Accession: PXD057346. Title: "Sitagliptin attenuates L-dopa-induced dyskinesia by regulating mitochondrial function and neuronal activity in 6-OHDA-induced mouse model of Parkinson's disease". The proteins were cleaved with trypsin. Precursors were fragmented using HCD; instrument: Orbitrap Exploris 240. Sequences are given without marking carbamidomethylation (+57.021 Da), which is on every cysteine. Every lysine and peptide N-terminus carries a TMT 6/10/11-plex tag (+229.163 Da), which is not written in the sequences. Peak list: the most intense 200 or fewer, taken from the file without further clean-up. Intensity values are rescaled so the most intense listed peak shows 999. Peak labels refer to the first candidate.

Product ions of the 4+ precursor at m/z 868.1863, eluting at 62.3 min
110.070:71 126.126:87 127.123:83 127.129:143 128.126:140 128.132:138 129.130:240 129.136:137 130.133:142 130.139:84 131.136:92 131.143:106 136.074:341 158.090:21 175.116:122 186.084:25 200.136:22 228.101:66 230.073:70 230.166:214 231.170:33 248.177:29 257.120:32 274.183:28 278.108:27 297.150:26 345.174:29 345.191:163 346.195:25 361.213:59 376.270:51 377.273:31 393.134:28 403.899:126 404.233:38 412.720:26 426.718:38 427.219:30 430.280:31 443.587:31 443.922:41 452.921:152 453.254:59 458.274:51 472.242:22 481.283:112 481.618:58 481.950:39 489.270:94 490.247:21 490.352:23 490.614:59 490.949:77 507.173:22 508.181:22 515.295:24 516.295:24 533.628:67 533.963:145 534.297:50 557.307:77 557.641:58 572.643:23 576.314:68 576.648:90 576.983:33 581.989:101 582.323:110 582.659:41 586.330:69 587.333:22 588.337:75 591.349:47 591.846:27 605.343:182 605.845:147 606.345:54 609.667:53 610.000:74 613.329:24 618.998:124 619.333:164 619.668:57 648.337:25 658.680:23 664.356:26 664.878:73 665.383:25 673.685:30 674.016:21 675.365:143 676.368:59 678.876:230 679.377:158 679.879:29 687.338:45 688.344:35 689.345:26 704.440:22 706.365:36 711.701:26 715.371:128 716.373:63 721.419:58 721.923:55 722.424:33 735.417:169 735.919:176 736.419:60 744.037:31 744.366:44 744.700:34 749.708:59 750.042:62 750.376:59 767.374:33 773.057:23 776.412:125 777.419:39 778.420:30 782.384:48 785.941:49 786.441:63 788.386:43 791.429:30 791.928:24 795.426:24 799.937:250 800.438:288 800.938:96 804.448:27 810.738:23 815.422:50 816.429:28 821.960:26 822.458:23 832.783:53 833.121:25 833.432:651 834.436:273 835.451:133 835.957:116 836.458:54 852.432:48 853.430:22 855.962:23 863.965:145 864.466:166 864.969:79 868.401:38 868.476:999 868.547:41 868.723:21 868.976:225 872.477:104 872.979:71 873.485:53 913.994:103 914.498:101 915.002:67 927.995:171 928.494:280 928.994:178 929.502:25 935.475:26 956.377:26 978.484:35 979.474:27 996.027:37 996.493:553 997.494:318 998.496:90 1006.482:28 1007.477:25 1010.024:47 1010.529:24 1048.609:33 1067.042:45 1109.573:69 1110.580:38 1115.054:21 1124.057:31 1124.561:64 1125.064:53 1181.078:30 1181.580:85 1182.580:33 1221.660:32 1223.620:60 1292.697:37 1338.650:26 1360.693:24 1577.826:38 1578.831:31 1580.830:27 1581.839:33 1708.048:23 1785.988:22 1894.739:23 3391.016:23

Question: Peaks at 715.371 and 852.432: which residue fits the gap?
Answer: The match is histidine (H): gap 137.061, residue mass 137.059.

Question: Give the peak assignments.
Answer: imm. H at 110.070; tag reporter at 126.126; tag reporter at 127.123; tag reporter at 127.129; tag reporter at 128.126; tag reporter at 128.132; tag reporter at 129.130; tag reporter at 129.136; tag reporter at 130.133; tag reporter at 130.139; tag reporter at 131.136; tag reporter at 131.143; imm. Y at 136.074; y(1)-NH3 at 158.090; y(1) at 175.116; internal-GQ at 186.084; internal-ND at 230.073; tag ion at 230.166; tag ion isotope at 231.170; internal-AGQ at 257.120; y(2) at 274.183; internal-YN at 278.108; internal-GTSV at 345.174; b(1) at 345.191; b(1) isotope at 346.195; y(3) at 361.213; internal-YND at 393.134; b(6)(3+) at 403.899; b(6)(3+) isotope at 404.233; b(5)(2+) at 426.718; b(5)(2+) isotope at 427.219; a(2) at 430.280; b(7)(3+) at 452.921; b(7)(3+) isotope at 453.254; b(2) at 458.274; y(4)-NH3 at 472.242; y(4) at 489.270; b(8)(3+) at 490.614; b(8)(3+) isotope at 490.949; internal-YNDN at 507.173; b(9)(3+) at 533.628; b(10)(3+) at 557.307; b(10)(3+) isotope at 557.641; b(11)(3+) at 576.314; b(11)(3+) isotope at 576.648; b(11)(3+) 2nd isotope at 576.983; b(3) at 586.330; b(3) isotope at 587.333; y(5) at 588.337; b(6)(2+) at 605.343; b(6)(2+) isotope at 605.845; b(6)(2+) 2nd isotope at 606.345; b(12)(3+) at 618.998; b(12)(3+) isotope at 619.333; b(12)(3+) 2nd isotope at 619.668; y(6) at 675.365; y(6) isotope at 676.368; b(7)(2+) at 678.876; b(7)(2+) isotope at 679.377; b(7)(2+) 2nd isotope at 679.879; b(4) at 715.371; b(4) isotope at 716.373; b(8)(2+) at 735.417; b(8)(2+) isotope at 735.919; b(8)(2+) 2nd isotope at 736.419; b(15)(3+) at 749.708; b(15)(3+) isotope at 750.042; b(15)(3+) 2nd isotope at 750.376; y(7) at 776.412; y(7) isotope at 777.419; y(7) 2nd isotope at 778.420; b(9)-NH3(2+) at 791.429; b(9)-NH3(2+) isotope at 791.928; b(9)(2+) at 799.937; b(9)(2+) isotope at 800.438; b(9)(2+) 2nd isotope at 800.938; y(8)-H2O at 815.422; y(8)-H2O isotope at 816.429; y(8) at 833.432; y(8) isotope at 834.436; b(10)(2+) at 835.451; b(10)(2+) isotope at 835.957; b(10)(2+) 2nd isotope at 836.458; b(5) at 852.432; b(5) isotope at 853.430; b(11)(2+) at 863.965; b(11)(2+) isotope at 864.466; b(11)(2+) 2nd isotope at 864.969; b(12)(2+) at 927.995; b(12)(2+) isotope at 928.494; b(12)(2+) 2nd isotope at 928.994; b(12)(2+) 3rd isotope at 929.502; y(9)-H2O at 978.484; y(9)-NH3 at 979.474; y(9) at 996.493; y(9) isotope at 997.494; y(9) 2nd isotope at 998.496; y(10) at 1109.573; y(10) isotope at 1110.580; b(15)-H2O(2+) at 1115.054; b(15)(2+) at 1124.057; b(15)(2+) isotope at 1124.561; b(15)(2+) 2nd isotope at 1125.064; b(16)(2+) at 1181.078; y(11) at 1223.620; y(12) at 1338.650; b(9)-NH3 at 1581.839

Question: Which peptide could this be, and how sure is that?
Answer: DIQEHKFIEAGQYNDNLYGTSVQSVR
Chance of being right: 0.99

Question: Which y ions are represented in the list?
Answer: y1, y2, y3, y4, y5, y6, y7, y8, y9, y10, y11 and y12.

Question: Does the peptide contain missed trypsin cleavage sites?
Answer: 1 missed, following K6.

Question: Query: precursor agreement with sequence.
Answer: Theoretical m/z 868.1993; mass error -14.9 ppm.